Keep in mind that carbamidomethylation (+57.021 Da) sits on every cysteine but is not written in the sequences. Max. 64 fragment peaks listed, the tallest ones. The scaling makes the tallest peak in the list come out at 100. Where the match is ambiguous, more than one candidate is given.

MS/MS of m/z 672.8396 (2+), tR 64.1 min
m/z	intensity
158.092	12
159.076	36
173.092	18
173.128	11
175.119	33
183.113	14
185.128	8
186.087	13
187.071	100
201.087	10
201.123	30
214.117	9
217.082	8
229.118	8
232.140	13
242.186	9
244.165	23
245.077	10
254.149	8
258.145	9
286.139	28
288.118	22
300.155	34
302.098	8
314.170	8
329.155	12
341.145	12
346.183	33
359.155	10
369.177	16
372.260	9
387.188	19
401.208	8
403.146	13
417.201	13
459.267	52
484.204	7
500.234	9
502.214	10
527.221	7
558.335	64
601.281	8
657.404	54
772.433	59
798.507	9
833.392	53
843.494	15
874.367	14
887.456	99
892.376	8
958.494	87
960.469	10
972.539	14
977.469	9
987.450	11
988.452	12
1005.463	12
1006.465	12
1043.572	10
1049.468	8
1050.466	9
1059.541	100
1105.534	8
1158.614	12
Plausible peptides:
1. GEVTADDVVINGR, 0.99
Formula: C55H93N17O22 | Mass error: -2.6 ppm | Explained intensity: 69% | Bond coverage: 11 of 12 | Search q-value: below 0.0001 | Protein: Uncharacterized protein (SPO2231, Q5LR98) | Location: 89-101 | Measured neutral mass: 1343.665 Da
Ions assigned: 175.119 = y1 | 232.140 = y2 | 346.183 = y3 | 459.267 = y4 | 558.335 = y5 | 657.404 = y6 | 772.433 = y7 | 887.456 = y8 | 958.494 = y9 | 1059.541 = y10 | 1158.614 = y11 | 187.071 = b2 | 286.139 = b3 | 387.188 = b4 | 158.092 = y1-NH3 | 329.155 = y3-NH3 | 369.177 = b4-H2O | 159.076 = a2 | 258.145 = a3 | 173.092 = int(TA) | 173.128 = int(VT-CO) | 183.113 = int(VT-H2O) | 201.123 = int(VT) | 229.118 = int(EV) | 288.118 = int(TAD) | 302.098 = int(ADD) | 314.170 = int(DVV) | 403.146 = int(TADD)
Looks chimeric with: ADLAEATGELKPK/2 at m/z 671.86, with 244.165 = y2 | 300.155 = b3 | 372.260 = y3 | 500.234 = b5 | 843.494 = y8 | 972.539 = y9 | 1043.572 = y10

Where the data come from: The study's record names Alteromonas macleodii and Ruegeria pomeroyi DSS-3. Sample conditions: strain: DSS-3; material: cells; medium: acetate. Proteins were cut into peptides with trypsin. Source instrument: Orbitrap Fusion.